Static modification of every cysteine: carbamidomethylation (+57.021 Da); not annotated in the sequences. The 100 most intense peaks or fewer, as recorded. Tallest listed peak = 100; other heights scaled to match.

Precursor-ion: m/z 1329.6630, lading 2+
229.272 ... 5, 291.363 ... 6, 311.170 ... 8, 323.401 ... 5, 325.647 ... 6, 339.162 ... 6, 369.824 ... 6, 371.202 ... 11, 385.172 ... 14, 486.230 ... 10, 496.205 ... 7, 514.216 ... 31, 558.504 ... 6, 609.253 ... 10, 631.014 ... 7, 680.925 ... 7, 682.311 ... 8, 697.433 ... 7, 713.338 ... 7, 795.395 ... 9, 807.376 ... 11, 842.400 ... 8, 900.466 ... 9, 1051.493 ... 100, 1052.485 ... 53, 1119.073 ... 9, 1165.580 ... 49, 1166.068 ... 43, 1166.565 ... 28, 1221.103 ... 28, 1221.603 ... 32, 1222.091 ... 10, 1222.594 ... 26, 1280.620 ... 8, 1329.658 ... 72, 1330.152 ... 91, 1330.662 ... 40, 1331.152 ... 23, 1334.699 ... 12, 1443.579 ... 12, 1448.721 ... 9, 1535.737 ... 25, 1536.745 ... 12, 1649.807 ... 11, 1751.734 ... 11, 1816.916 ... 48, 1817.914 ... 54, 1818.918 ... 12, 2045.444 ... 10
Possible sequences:
1) VTQPTGEEPALSNLGLPFSSFDHSK, 0.90
Mods: none
Calculated mass: 2657.2973 Da
Intensity explained: 67%
Protein: Polycomb group RING finger protein 1 (PCGF1, Q9BSM1)
Measured neutral mass: 2657.311 Da
Residues whose order the peaks leave open: V1-Q3, P4-E7, P9-L11, L14-L16, P17-F18, S19-F21, H23-K25
Peak labels:
371.202 y3
486.230 y4
807.376 y7
1051.493 y9
1334.699 y12
1448.721 y13
1535.737 y14
1816.916 y17
1165.580 y22(2+)
713.338 b7
842.400 b8
900.466 y17-NH3(2+)
1221.103 y23-NH3(2+)
311.170 b3-H2O
1329.658 precursor(2+)
385.172 int(PTGE)
514.216 int(PTGEE)
1221.603 y23-NH3(2+) isotope
1330.152 precursor(2+) isotope
1330.662 precursor(2+) 2nd isotope
1536.745 y14 isotope
1817.914 y17 isotope
1818.918 y17 2nd isotope

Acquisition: organism=Homo sapiens. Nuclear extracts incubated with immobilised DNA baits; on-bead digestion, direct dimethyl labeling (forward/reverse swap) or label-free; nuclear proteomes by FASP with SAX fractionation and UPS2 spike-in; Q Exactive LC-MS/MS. Digestion: trypsin. Fragmentation method: HCD.